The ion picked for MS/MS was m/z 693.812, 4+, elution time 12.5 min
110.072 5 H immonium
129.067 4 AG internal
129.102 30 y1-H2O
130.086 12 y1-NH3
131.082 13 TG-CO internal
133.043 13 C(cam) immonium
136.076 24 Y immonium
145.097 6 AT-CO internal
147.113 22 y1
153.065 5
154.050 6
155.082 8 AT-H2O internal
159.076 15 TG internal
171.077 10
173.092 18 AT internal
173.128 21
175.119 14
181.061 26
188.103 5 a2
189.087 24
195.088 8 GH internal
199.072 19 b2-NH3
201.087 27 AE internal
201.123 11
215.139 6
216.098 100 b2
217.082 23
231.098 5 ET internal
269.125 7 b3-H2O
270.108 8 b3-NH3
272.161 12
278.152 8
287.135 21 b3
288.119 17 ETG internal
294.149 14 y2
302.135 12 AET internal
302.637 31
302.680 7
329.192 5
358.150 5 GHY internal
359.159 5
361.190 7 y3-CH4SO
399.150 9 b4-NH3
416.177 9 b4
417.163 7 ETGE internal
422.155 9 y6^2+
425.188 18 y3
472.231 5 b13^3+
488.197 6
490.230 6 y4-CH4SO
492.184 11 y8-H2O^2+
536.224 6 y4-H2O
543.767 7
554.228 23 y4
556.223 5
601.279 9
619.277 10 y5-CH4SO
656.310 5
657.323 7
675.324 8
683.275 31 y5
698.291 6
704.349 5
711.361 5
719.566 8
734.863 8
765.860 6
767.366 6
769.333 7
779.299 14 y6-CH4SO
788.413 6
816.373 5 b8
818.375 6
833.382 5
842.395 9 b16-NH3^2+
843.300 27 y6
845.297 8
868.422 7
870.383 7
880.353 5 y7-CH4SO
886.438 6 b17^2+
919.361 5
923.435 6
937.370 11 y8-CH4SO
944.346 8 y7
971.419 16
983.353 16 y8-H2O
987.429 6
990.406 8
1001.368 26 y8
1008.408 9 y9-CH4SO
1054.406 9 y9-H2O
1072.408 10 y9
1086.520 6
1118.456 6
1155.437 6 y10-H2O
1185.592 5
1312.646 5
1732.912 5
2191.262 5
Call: SQAETGEIKGHYLNATAGTC[Carbamidomethyl]EEMM[Oxidation]K [65%]; or SQAETGEIKGHYLNATAGTC[Carbamidomethyl]EEM[Oxidation]MK [35%]
The site of the modification is ambiguous.

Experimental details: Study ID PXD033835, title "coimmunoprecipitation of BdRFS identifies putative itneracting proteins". Organism(s): Brachypodium distachyon. Co-IP eluates run briefly on 12.5% SDS-PAGE, excised as single band, reduced, alkylated, in-gel trypsin digested; nanoLC on C18 PepMap 25 cm, 30 min gradient; Q Exactive HF-X top-15 DDA with HCD. Recorded for this sample: material: leaf; health: healthy; extract: co-immunoprecipitation eluate, in-gel trypsin digest. Digestion: trypsin. Fragmentation was done with HCD.